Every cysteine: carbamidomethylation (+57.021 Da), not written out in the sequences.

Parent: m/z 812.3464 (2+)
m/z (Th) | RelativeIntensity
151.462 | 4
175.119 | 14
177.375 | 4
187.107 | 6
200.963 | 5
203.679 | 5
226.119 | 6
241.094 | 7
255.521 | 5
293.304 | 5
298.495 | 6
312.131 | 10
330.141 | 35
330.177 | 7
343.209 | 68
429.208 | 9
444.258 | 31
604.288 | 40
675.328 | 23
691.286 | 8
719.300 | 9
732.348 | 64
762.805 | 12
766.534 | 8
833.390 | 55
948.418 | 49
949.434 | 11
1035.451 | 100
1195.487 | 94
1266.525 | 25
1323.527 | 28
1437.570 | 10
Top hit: VSGGGACSDTGACTPAR (0.99)
Mods: only the fixed ones
Calculated mass: 1622.6777 Da
Cleavages seen: 14 of 16
From protein: Protein Hook homolog 1 (HOOK1, Q9UJC3)
Position in protein: 686-702
Taxon: Homo sapiens
Order not fixed by the main ion series: P15-A16
Peak assignments: 175.12 = y1, 343.21 = y3, 444.26 = y4, 604.29 = y5, 675.33 = y6, 732.35 = y7, 833.39 = y8, 948.42 = y9, 1035.45 = y10, 1195.49 = y11, 1266.53 = y12, 1323.53 = y13, 1437.57 = y15, 719.30 = y15++, 762.81 = y16++, 187.11 = b2, 429.21 = b6, 226.12 = b3-H2O

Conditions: Sample organism: Homo sapiens. Experimental condition: run type: fraction series; strain: Hep3B; material: cells; health: hepatocellular carcinoma; method: Q Exactive, data-dependent LC-MS/MS; fraction: fraction 17. The fragmentation method was HCD.